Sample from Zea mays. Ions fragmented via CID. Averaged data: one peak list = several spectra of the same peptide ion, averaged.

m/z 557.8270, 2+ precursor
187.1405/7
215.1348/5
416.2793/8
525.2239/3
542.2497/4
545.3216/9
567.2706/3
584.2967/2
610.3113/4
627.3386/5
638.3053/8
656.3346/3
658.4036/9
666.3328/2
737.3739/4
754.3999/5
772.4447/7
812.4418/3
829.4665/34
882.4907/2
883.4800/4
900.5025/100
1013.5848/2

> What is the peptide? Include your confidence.
TIAGNLEGLVK
Reliability: 99%
Runners-up: none found

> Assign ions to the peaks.
187.1405: a2
215.1348: b2
416.2793: y4
545.3216: y5
658.4036: y6
772.4447: y7
812.4418: y8-17
829.4665: y8
882.4907: y9-18
883.4800: y9-17
900.5025: y9
1013.5848: y10

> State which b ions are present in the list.
b2.

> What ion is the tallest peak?
What appears at m/z 900.5025 is y9, namely the last 9 residues (AGNLEGLVK), charge 1+.